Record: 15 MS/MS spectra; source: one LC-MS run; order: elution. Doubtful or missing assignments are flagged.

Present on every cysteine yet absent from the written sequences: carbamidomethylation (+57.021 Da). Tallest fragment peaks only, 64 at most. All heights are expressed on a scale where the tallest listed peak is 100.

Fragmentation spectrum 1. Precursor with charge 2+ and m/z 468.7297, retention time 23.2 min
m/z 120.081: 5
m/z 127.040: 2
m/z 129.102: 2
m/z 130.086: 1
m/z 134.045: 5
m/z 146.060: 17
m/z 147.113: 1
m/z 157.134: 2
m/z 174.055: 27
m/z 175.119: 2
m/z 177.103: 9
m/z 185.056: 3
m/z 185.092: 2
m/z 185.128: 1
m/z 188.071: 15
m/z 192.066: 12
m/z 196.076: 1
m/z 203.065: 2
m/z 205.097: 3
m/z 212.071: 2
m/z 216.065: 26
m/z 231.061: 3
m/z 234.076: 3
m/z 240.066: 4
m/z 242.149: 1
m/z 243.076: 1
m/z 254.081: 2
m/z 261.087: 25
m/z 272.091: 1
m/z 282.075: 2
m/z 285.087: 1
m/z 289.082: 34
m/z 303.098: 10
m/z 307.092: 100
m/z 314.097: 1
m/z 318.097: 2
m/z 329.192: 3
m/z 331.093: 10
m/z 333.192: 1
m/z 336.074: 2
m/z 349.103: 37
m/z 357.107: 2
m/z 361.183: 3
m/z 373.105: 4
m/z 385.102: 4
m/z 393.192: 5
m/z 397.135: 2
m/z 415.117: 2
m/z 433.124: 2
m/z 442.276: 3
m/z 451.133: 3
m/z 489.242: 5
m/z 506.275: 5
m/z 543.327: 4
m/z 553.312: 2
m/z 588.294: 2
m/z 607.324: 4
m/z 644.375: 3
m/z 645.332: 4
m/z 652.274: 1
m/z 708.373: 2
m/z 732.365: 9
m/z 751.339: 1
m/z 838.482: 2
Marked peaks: 120.08 = imm F; 175.12 = y1; 177.10 = a2; 205.10 = b2; 361.18 = y3; 489.24 = y4; 645.33 = y6; 732.37 = y7
Leading candidate: GFSGVQGER
Conf.: fair, 65%
Runners-up: none of these [speculative, 35%]

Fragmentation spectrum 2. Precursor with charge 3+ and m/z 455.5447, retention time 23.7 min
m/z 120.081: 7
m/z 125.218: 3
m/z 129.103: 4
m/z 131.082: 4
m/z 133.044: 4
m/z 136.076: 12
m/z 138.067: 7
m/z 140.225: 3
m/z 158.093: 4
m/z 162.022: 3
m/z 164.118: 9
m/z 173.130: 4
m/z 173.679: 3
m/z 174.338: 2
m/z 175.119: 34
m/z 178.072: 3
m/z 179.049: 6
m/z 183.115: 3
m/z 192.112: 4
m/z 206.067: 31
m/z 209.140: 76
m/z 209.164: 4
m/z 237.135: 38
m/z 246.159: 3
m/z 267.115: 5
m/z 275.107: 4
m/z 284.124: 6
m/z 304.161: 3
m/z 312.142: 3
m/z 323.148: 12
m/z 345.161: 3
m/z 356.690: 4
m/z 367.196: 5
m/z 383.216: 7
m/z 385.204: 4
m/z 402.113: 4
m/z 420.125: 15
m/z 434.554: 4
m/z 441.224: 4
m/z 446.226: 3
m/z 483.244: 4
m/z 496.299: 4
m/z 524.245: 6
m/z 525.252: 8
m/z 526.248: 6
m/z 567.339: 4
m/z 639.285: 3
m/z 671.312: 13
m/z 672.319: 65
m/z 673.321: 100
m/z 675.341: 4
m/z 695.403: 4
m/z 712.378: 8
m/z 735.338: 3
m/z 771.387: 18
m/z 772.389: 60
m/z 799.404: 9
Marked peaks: 120.08 = imm F; 133.04 = imm C(cam); 158.09 = y1-NH3; 175.12 = y1; 192.11 = y3^2; 246.16 = y2; 267.12 = a2; 383.22 = y3; 496.30 = y4; 567.34 = y5; 695.40 = y6
Leading candidate: M(ox)FSQCQAIHAR
Conf.: fair, 70%
Runners-up: none of these [speculative, 30%]

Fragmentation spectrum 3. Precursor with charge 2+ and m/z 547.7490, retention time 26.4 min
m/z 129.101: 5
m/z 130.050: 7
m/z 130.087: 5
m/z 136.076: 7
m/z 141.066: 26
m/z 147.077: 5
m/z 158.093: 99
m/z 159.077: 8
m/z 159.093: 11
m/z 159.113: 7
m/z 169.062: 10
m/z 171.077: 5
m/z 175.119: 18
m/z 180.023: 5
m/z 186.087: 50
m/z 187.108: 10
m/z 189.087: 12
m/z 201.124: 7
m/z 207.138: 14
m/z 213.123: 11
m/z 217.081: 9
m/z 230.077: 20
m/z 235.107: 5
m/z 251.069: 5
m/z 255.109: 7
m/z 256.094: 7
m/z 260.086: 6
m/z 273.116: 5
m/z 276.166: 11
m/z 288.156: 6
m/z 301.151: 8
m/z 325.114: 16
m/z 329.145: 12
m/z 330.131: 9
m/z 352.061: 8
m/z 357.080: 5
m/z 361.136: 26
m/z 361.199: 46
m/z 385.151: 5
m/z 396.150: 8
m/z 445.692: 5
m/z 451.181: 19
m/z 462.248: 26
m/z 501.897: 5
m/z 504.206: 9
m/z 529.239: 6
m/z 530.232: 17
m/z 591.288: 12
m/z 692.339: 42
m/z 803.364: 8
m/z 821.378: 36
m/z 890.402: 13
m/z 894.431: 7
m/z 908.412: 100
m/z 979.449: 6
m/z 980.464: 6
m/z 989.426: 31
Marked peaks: 141.07 = AS-H2O internal; 158.09 = a2; 159.08 = AS internal; 159.09 = imm W; 169.06 = b2-NH3; 175.12 = y1; 186.09 = b2; 189.09 = SE-CO internal; 217.08 = SE internal; 255.11 = b3-H2O; 256.09 = b3-NH3; 273.12 = b3; 276.17 = y2; 462.25 = y3; 591.29 = y4; 692.34 = y5; 803.36 = y6-H2O; 821.38 = y6; 890.40 = y7-H2O; 908.41 = y7; 979.45 = y8
Leading candidate: NASETEWTR isolated at M+1
Conf.: firm, 99%

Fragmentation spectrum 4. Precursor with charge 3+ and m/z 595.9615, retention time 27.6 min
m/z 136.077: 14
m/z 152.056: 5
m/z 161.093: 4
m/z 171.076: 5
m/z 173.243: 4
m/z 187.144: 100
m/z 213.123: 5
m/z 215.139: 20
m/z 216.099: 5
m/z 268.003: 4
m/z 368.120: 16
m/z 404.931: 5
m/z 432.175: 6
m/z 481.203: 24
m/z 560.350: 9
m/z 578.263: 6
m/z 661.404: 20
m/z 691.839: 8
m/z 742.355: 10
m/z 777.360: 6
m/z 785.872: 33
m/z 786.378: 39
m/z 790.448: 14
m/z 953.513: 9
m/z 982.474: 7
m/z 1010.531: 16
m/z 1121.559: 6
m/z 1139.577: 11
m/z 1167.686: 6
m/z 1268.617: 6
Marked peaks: 136.08 = imm Y; 187.14 = a2; 215.14 = b2; 216.10 = TN internal; 432.18 = STNE internal; 560.35 = y5; 661.40 = y6; 691.84 = y12^2; 742.36 = y13^2; 777.36 = y14-NH3^2; 785.87 = y14^2; 786.38 = y14^2 M+1; 790.45 = y7; 953.51 = y8; 1010.53 = y9; 1121.56 = y10-H2O; 1139.58 = y10; 1268.62 = y11
Leading candidate: TLSTNEEGYETSAVRK isolated at M+1
Conf.: firm, 99%

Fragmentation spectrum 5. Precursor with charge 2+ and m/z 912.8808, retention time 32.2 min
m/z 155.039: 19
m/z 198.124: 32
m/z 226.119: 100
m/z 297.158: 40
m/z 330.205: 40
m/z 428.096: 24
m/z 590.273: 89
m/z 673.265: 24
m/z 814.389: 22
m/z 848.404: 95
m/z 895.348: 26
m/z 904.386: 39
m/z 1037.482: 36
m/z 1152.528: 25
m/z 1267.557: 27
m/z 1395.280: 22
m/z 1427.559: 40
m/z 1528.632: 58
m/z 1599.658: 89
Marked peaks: 198.12 = a2; 226.12 = b2; 297.16 = b3; 590.27 = y5; 673.27 = b6; 904.39 = p-NH3^2; 1037.48 = y9; 1152.53 = y10; 1267.56 = y11; 1427.56 = y12; 1528.63 = y13; 1599.66 = y14
Leading candidate: PQATCDDATFQPCSAR
Conf.: good, 90%

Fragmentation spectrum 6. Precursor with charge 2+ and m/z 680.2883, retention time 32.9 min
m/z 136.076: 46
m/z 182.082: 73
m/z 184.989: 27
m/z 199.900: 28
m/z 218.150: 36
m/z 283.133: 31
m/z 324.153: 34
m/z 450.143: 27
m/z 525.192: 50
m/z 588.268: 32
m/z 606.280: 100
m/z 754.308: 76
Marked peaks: 136.08 = imm Y; 182.08 = y1; 283.13 = y2; 324.15 = PPE internal; 525.19 = b5-H2O; 588.27 = y5-H2O; 606.28 = y5; 754.31 = b7
Leading candidate: EPSNDPNPPETY
Conf.: fair, 80%
Runners-up: none of these [speculative, 20%]

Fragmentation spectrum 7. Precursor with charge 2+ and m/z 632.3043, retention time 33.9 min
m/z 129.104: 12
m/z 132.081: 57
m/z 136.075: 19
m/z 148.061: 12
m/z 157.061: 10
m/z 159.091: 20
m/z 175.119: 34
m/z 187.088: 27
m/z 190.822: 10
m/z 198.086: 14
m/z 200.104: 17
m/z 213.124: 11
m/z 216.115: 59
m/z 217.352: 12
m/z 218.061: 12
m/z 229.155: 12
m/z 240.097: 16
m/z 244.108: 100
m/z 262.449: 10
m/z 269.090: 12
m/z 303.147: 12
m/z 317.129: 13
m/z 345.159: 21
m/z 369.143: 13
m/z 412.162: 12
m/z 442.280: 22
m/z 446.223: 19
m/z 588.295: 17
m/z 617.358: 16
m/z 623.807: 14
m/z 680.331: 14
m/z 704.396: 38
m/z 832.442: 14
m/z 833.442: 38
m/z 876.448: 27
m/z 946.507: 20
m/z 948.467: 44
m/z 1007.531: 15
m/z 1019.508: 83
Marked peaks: 129.10 = y1-H2O; 159.09 = imm W; 200.10 = AQ internal; 216.12 = a2; 229.16 = y2-NH3; 244.11 = b2; 412.16 = b4-H2O; 617.36 = y6; 704.40 = y7; 833.44 = y8; 948.47 = y9; 1019.51 = y10
Leading candidate: GWADESTAQAVK isolated at M+1
Conf.: good, 90%

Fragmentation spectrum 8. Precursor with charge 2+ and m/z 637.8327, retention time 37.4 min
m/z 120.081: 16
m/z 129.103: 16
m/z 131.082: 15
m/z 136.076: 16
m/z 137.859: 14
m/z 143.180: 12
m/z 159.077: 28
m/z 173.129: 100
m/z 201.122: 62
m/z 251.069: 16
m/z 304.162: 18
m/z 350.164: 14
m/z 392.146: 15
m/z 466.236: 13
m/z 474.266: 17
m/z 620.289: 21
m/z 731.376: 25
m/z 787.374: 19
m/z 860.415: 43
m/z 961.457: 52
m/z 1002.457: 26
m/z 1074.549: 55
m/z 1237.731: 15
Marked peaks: 173.13 = a2; 201.12 = b2; 304.16 = y2; 474.27 = y4; 731.38 = y6; 860.42 = y7; 961.46 = y8; 1074.55 = y9
Leading candidate: TVLTEEQGLER
Conf.: firm, 99%

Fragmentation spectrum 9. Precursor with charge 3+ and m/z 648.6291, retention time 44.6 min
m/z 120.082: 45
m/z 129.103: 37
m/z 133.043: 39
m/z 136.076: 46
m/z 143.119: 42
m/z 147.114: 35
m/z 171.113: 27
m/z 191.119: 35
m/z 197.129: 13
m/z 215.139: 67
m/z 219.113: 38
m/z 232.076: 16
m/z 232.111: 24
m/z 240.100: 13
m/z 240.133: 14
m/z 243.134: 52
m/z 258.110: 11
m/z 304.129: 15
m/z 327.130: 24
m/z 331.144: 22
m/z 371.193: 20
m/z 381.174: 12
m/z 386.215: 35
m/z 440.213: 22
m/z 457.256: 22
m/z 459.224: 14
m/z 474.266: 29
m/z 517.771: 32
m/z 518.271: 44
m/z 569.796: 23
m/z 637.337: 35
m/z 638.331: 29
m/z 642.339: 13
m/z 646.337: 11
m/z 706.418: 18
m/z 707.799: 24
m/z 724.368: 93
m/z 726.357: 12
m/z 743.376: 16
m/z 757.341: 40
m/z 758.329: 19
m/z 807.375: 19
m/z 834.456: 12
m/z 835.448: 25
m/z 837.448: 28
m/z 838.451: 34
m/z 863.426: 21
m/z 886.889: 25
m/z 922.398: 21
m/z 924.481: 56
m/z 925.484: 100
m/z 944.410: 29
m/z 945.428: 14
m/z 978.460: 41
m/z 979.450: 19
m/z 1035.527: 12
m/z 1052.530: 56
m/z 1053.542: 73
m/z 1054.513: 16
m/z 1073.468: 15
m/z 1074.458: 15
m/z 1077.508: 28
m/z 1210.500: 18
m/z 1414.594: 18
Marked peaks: 120.08 = imm F; 129.10 = y1-H2O; 133.04 = imm C(cam); 136.08 = imm Y; 143.12 = a2; 147.11 = y1; 171.11 = b2; 331.14 = b3; 707.80 = y12^2; 757.34 = y13^2; 886.89 = y15^2; 922.40 = y16^2; 944.41 = y8; 1210.50 = y10; 1414.59 = y12
Leading candidate: VACVVGFHEGMYETSEK isolated at M+1
Conf.: firm, 99%

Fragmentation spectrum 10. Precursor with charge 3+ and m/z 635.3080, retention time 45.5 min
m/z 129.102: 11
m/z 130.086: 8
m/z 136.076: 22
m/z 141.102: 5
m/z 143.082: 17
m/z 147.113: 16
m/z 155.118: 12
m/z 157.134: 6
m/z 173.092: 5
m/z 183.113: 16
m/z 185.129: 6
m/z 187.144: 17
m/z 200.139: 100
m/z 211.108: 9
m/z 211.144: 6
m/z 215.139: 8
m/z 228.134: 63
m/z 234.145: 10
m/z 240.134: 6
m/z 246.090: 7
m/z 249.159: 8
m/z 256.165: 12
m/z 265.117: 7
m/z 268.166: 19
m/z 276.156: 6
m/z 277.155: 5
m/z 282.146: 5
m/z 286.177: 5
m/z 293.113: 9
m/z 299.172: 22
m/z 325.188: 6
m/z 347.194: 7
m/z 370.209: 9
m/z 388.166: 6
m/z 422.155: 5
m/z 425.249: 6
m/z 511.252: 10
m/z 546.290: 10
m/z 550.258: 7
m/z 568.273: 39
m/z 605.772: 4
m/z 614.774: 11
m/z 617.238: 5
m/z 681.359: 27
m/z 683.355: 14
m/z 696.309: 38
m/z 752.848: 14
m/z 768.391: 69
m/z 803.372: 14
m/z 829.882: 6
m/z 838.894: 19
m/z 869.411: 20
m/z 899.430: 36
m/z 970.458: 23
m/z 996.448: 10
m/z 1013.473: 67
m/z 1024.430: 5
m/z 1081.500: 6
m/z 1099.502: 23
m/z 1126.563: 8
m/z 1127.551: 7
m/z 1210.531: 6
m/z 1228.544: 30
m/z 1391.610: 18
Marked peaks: 129.10 = y1-H2O; 130.09 = y1-NH3; 136.08 = imm Y; 147.11 = y1; 157.13 = LA-CO internal; 173.09 = AT internal; 185.13 = LA internal; 187.14 = TL-CO internal; 200.14 = a2; 211.11 = b2-NH3; 215.14 = TL internal; 228.13 = b2; 249.16 = LY-CO internal; 265.12 = YE-CO internal; 268.17 = LAT-H2O internal; 276.16 = y2; 277.16 = LY internal; 282.15 = b3-NH3; 286.18 = LAT internal; 293.11 = YE internal; 299.17 = b3; 347.19 = y3; 422.16 = YEE internal; 546.29 = y5; 550.26 = y10^2; 605.77 = y11-H2O^2; 614.77 = y11^2; 683.36 = y6; 696.31 = y12^2; 752.85 = y13^2; 803.37 = y14^2; 829.88 = y15-H2O^2; 838.89 = y15^2; 869.41 = y8; 970.46 = y9; 1081.50 = y10-H2O; 1099.50 = y10; 1210.53 = y11-H2O; 1228.54 = y11; 1391.61 = y12
Leading candidate: NLATLYEETGEHAQAEK
Conf.: firm, 99%

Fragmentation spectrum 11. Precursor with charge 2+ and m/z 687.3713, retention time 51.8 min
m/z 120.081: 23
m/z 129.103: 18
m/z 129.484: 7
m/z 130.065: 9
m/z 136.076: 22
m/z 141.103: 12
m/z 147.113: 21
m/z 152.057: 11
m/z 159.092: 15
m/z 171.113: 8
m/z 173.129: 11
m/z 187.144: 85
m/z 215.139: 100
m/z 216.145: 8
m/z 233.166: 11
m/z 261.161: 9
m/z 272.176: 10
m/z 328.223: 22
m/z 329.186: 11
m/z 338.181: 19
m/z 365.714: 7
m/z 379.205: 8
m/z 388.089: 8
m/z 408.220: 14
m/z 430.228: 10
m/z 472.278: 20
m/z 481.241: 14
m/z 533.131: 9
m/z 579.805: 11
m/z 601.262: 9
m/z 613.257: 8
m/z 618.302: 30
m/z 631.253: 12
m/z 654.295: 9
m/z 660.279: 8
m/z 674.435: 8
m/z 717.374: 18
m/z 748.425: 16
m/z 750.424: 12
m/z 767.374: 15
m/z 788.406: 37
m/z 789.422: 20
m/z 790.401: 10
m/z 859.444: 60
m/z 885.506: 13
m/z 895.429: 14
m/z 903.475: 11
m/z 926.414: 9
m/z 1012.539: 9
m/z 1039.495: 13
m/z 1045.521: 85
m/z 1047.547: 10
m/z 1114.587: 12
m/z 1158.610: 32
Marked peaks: 129.10 = y1-H2O; 136.08 = imm Y; 147.11 = y1; 159.09 = imm W; 171.11 = AV internal; 187.14 = a2; 215.14 = b2; 328.22 = b3; 430.23 = y8^2; 481.24 = y4; 579.81 = y10^2; 618.30 = y5; 717.37 = y6; 788.41 = y7; 859.44 = y8; 1045.52 = y9; 1158.61 = y10
Leading candidate: TLIWAAVHNGYK isolated at M+1
Conf.: firm, 99%

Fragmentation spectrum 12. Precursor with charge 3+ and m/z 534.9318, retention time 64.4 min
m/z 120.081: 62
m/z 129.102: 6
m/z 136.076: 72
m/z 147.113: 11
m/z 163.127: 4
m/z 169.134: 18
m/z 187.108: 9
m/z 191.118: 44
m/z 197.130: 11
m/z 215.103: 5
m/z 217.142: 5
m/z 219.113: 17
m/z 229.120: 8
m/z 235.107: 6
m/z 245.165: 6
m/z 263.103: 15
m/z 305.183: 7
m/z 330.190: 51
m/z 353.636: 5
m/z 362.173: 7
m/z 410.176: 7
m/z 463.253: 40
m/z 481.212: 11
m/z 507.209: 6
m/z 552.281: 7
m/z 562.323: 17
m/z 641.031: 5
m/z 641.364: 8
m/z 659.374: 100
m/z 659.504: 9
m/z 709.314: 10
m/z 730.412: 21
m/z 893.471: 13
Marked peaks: 120.08 = imm F; 129.10 = y1-H2O; 136.08 = imm Y; 147.11 = y1; 169.13 = PV-CO internal; 187.11 = DV-CO internal; 191.12 = a2; 197.13 = PV internal; 215.10 = DV internal; 219.11 = b2; 229.12 = VE internal; 235.11 = YA internal; 263.10 = FD internal; 305.18 = y3; 330.19 = y7^2; 362.17 = FDV internal; 410.18 = FFD internal; 463.25 = y5; 481.21 = b4; 507.21 = DVEY internal; 562.32 = y6; 641.36 = y7-H2O; 659.37 = y7; 730.41 = y8; 893.47 = y9
Leading candidate: AFFDVEYAPVGTSAK isolated at M+1
Conf.: firm, 99%

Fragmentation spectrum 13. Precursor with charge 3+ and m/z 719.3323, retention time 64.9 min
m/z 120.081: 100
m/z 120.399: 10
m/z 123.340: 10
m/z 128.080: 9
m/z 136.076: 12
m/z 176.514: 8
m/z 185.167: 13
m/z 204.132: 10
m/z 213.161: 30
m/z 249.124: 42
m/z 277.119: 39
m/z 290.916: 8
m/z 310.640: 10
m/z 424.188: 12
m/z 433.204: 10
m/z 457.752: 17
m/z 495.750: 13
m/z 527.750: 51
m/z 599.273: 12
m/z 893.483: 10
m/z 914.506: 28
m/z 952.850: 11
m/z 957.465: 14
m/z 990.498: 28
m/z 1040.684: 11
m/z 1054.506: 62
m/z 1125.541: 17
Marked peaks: 120.08 = imm F; 204.13 = y2; 249.12 = a2; 277.12 = b2; 424.19 = b3; 527.75 = y10^2; 957.47 = y9; 990.50 = y10-CH4SO; 1054.51 = y10; 1125.54 = y11
Leading candidate: FEFVMNNFAPPDM(ox)VGHTGK isolated at M+2
Conf.: good, 85%
Runners-up: none of these [speculative, 15%]

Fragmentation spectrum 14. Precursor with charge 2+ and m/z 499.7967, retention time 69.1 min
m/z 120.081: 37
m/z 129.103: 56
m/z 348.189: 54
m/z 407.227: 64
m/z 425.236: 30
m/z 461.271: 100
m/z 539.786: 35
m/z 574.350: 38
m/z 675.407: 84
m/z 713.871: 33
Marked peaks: 129.10 = y1-H2O; 348.19 = y3; 407.23 = b4-H2O; 425.24 = b4; 461.27 = y4; 574.35 = y5
Leading candidate: PVVELLNSK
Conf.: fair, 75%
Runners-up: none of these [speculative, 25%]

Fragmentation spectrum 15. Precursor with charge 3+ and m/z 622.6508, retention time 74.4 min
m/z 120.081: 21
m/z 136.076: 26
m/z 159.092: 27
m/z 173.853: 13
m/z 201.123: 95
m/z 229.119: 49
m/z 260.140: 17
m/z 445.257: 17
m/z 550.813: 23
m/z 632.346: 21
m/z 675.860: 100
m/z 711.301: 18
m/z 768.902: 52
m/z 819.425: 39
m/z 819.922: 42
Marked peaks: 136.08 = imm Y; 159.09 = imm W; 201.12 = a2; 229.12 = b2; 550.81 = y10^2; 632.35 = y11^2; 675.86 = y12^2; 768.90 = y13^2; 819.43 = y14^2; 819.92 = y14^2 M+1
Leading candidate: DLTWSYAALLTAN(deam)NRR
Conf.: tentative, 55%
Runners-up: DLTWSYAALLTANN(deam)RR [speculative, 30%]; none of these [speculative, 15%]
Too few site-determining ions to place the modification firmly.

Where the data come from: Organisms in this study: Lathyrus oleraceus and Aspergillus oryzae RIB40. Aqueous extracts of colonized peas; SDC lysis, TCEP/CAA reduction-alkylation, Lys-C/trypsin digestion, C18 cleanup; nanoLC C18 85 min gradient, Orbitrap Exploris 480 DDA HCD, technical triplicates. Experimental condition: material: aqueous extract of colonized pea; time: 7 days; medium: whole yellow pea (solid-state fermentation). Protease used: trypsin. The instrument in this experiment was Orbitrap Exploris 480.